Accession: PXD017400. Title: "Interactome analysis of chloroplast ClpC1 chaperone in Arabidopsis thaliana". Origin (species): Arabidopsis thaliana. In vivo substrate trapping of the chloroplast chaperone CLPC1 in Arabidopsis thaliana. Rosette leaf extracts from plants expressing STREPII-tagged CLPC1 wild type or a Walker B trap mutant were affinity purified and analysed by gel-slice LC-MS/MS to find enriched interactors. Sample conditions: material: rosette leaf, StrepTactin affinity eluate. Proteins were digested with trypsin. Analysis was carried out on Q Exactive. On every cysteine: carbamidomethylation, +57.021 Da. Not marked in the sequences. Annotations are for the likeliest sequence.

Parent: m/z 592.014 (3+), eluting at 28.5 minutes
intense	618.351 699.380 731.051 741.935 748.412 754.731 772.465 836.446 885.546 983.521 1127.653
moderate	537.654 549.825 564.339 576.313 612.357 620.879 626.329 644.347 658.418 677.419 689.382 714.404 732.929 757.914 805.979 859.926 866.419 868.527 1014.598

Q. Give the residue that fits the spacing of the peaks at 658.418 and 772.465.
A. The separation is 114.047, consistent with asparagine (N) at residue mass 114.043.

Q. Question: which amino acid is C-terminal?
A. Lysine, symbol K.

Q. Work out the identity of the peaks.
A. 658.418 y5+ | 772.465 y6+ | 885.546 y7+ | 1127.653 y9+ | 564.339 y9++ | 620.879 y10++ | 677.419 y11++ | 741.935 y12++ | 805.979 y13++ | 537.654 y13+++ | 757.914 b12++ | 868.527 y7-NH3+ | 612.357 y10-NH3++ | 732.929 y12-H2O++

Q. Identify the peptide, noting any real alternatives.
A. {"YKELINQLNIRELK": "99%"}